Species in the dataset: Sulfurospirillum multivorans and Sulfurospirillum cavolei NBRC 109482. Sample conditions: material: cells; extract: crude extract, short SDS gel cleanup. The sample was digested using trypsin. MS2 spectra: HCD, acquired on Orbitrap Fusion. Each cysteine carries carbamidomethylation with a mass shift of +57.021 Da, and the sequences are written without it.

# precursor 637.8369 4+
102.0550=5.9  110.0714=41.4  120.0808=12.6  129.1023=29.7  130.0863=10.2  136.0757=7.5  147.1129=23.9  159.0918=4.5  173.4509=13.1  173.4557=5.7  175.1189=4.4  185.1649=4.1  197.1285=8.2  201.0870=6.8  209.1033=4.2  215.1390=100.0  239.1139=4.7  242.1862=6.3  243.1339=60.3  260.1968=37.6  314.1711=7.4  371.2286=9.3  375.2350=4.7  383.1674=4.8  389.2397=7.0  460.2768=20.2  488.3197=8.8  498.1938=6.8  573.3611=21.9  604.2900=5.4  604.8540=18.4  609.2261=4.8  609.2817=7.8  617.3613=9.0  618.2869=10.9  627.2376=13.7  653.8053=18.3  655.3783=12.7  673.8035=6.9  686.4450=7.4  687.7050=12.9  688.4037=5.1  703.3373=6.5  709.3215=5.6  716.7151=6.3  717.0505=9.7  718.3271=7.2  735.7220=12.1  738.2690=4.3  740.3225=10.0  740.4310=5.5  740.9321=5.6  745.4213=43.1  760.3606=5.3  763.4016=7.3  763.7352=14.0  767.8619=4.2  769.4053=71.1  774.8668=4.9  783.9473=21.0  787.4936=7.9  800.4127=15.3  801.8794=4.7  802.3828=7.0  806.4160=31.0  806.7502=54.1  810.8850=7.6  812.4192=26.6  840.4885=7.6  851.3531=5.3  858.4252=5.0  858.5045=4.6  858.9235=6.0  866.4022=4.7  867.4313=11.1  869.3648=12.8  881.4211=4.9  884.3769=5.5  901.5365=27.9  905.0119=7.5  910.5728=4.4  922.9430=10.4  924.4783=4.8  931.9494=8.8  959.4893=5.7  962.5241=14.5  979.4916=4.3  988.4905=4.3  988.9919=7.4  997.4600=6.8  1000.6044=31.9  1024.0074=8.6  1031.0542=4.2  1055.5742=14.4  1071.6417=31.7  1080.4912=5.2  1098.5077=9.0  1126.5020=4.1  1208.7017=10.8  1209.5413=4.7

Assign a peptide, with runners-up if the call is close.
{"IETGSHDEISGITHAVNTLLAELK": 0.99}

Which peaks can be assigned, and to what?
mz,ion
215.14,a2
769.41,y22+++
243.13,b2
110.07,H immonium
260.20,y2
1000.60,y9
1071.64,y10
129.10,y1-H2O
901.54,y8
812.42,y23+++
147.11,y1
573.36,y5
783.95,y15++
460.28,y4
604.85,y11++
962.52,y18++
687.71,y19+++
869.36,b8
655.38,y12++
735.72,y21+++
1208.70,y11
922.94,b18-H2O++
130.09,y1-NH3
740.32,b7
717.05,y20+++ iso1
371.23,y3-H2O
1098.51,a11
931.95,b18++
787.49,y7
840.49,y16++
905.01,y17++
686.45,y6
314.17,internal LAE
988.99,b19++ iso1
389.24,y3
201.09,internal AE
242.19,y2-H2O
716.72,y20+++
102.06,E immonium
740.93,y14++ iso1
740.43,y14++
851.35,b8-H2O
774.87,b15++
881.42,b17++
383.17,internal TGSH
239.11,internal TH
979.49,b19-H2O++
988.49,b19++
1031.05,y19++
209.10,internal HA
1126.50,b11